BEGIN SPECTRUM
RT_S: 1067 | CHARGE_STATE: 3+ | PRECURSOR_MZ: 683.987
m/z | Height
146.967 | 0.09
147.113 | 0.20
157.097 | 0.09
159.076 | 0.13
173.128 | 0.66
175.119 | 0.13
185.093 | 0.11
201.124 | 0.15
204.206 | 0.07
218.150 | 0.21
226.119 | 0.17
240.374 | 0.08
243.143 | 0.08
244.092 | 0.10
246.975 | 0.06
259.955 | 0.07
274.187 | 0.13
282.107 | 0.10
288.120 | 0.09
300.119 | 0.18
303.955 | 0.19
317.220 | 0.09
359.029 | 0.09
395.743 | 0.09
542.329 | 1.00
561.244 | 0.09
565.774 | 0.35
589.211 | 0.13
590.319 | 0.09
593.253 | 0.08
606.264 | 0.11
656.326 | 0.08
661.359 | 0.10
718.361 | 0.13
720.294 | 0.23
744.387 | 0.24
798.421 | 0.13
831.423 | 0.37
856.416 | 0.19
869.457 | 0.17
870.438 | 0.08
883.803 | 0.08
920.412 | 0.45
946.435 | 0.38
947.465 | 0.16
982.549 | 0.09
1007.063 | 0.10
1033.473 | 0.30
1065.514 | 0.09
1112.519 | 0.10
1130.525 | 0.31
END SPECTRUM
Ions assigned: 147.113 -> y1, 218.150 -> y2, 317.220 -> y3, 542.329 -> y5, 744.387 -> y7, 831.423 -> y8, 946.435 -> y9, 1033.473 -> y10, 1130.525 -> y11, 565.774 -> y11++, 201.124 -> b2, 718.361 -> b7, 920.412 -> b9, 1112.519 -> y11-H2O, 856.416 -> b9-CH4SO, 173.128 -> a2, 157.097 -> int PS-CO, 159.076 -> int AS, 185.093 -> int PS, 226.119 -> int PQ, 243.143 -> int NK, 282.107 -> int SDP-H2O, 300.119 -> int SDP, 589.211 -> int PSDSSD
Match: SLNKM[+15.9949]GASDPSDSSDPQVAK
Assignment confidence: confident
Chemical formula: C82H136N24O35S | From protein: Titin (Ttn, A2ASS6) | Residues: 27948-27967 | Neutral mass: 2048.939 Da | Order not shown by the fragments: S1-L2, N3-A7, S8-D9, S14-D15, P16-Q17
Another precursor seems to contribute: AKNALAHALQSSR, 2+, precursor 683.88. Ions: 175.119 -> y1, 661.359 -> y6, 798.421 -> y7, 869.457 -> y8, 982.549 -> y9

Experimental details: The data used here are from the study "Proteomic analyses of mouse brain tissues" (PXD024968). Sample from Mus musculus. The protease here was trypsin. The fragmentation method was HCD, and the measurements were made on Q Exactive HF.